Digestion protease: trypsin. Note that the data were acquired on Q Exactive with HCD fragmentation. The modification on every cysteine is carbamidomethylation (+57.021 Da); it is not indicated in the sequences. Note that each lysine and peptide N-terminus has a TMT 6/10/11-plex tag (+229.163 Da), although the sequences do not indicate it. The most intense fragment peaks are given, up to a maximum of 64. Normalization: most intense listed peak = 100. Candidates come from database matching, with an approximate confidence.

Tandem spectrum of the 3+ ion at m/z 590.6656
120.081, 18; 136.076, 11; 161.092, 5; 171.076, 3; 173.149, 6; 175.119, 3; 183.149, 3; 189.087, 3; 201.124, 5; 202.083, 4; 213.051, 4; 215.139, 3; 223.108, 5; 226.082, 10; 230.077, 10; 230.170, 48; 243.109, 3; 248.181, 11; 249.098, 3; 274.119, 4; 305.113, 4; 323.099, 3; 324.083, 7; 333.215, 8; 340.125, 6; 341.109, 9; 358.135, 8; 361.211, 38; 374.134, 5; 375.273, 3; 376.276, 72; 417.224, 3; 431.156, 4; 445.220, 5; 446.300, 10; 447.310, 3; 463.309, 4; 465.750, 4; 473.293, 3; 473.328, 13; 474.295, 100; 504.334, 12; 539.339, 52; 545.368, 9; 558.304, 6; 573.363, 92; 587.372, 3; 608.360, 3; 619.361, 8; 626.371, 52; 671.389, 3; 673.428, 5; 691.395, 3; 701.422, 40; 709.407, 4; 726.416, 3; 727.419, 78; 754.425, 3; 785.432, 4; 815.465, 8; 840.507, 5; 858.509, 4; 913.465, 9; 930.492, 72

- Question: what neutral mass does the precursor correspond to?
  (m/z − 1.00728) × 3 = 1768.975 Da.

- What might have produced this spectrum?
  MLVQNDITSYK
Certainty: secure, 99%
Other possibilities: none

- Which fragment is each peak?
  376.28 → y1
539.34 → y2
626.37 → y3
727.42 → y4
840.51 → y5
361.21 → b1
474.30 → b2
573.36 → b3
701.42 → b4
815.47 → b5
930.49 → b6
608.36 → y3-H2O
709.41 → y4-H2O
913.47 → b6-NH3
333.22 → a1
446.30 → a2
545.37 → a3
673.43 → a4
161.09 → int. TS-CO
171.08 → int. TS-H2O
189.09 → int. TS
202.08 → int. ND-CO
215.14 → int. IT
230.08 → int. ND
243.11 → int. QN
358.14 → int. QND
136.08 → imm Y
230.17 → intact tag

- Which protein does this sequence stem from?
  Acyl-coenzyme A synthetase ACSM3, mitochondrial (ACSM3, Q53FZ2), residues 332 to 342.